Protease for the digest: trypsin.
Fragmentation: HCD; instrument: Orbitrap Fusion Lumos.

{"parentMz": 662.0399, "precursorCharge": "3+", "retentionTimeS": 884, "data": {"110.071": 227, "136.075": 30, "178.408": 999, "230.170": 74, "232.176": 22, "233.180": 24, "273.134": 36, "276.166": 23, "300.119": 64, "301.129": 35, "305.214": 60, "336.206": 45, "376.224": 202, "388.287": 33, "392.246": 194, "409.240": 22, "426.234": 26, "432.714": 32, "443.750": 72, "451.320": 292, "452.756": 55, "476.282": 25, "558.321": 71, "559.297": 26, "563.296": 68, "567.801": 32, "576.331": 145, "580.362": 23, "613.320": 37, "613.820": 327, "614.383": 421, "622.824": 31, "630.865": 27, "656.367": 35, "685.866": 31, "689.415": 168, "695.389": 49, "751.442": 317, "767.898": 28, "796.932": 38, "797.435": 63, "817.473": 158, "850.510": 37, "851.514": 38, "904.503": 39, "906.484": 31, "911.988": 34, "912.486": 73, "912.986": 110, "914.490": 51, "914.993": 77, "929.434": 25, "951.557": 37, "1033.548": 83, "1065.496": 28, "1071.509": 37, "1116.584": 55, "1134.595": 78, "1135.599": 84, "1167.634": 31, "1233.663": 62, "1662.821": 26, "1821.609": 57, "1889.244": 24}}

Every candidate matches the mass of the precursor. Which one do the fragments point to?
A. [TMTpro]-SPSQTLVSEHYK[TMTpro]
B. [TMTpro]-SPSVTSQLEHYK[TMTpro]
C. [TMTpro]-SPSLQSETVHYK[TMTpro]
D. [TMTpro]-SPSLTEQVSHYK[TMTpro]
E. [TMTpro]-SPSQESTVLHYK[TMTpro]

Option C. Tally of matched b and y ions: 9 for A, 9 for B, 18 for C, 10 for D and 9 for E.

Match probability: 0.99
Annotation: y1 = 451.320; y2 = 614.383; y3 = 751.442; y3^2+ = 376.224; y4 = 850.510; y5 = 951.557; y5^2+ = 476.282; y7 = 1167.634; y11^2+ = 796.932; b1 = 392.246; b3 = 576.331; b4 = 689.415; b5 = 817.473; b6 = 904.503; b7 = 1033.548; b8 = 1134.595; b9 = 1233.663; b10^2+ = 685.866; b3-18 = 558.321; b8-18 = 1116.584; precursor-17^3+ = 656.367; HY-28 internal = 273.134; HY internal = 301.129; PSLQ internal = 426.234; immonium H = 110.071; immonium Y = 136.075; intact tag = 305.214; y11^2+ 13C = 797.435; y4 13C = 851.514; b8 13C = 1135.599